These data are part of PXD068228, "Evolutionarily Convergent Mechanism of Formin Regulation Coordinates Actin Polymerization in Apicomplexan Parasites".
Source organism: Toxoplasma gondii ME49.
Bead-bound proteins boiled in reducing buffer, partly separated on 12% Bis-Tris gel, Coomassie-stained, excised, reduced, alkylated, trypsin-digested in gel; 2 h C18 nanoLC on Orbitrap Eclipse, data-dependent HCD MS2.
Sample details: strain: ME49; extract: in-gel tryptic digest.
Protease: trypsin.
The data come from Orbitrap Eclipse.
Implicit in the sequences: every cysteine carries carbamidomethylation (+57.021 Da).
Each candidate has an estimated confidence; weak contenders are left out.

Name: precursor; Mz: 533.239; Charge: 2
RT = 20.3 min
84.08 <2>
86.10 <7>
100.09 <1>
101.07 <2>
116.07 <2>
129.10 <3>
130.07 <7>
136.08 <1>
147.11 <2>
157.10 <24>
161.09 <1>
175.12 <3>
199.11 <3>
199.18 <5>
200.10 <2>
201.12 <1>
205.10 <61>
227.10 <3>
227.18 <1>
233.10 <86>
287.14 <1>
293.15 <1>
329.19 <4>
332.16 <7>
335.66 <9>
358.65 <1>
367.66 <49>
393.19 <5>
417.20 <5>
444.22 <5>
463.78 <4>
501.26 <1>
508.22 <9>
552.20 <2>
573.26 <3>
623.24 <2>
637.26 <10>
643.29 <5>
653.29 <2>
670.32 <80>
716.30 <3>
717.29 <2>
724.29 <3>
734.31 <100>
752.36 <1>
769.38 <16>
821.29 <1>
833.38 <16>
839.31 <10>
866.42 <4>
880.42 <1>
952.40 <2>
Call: TMVPEDAM[+15.9949]R (confidence 99%)
Elemental formula: C42H72N12O16S2
Calculated mass: 1064.4631 Da
Backbone bonds with an ion: 6 of 8
Source protein: Ribosomal protein RPL27 (TGRH88_068330, A0A7J6K221)
Taxon: Toxoplasma gondii
Precursor neutral mass: 1064.463 Da
Peak assignments: 175.12 = y(1), 393.19 = y(3), 508.22 = y(4), 637.26 = y(5), 734.31 = y(6), 367.66 = y(6)^2+, 833.38 = y(7), 417.20 = y(7)^2+, 233.10 = b(2), 332.16 = b(3), 329.19 = y(3)-CH4SO, 444.22 = y(4)-CH4SO, 573.26 = y(5)-CH4SO, 670.32 = y(6)-CH4SO, 716.30 = y(6)-H2O, 717.29 = y(6)-NH3, 335.66 = y(6)-CH4SO^2+, 358.65 = y(6)-H2O^2+, 769.38 = y(7)-CH4SO, 205.10 = a(2), 199.11 = int. PE-CO, 227.10 = int. PE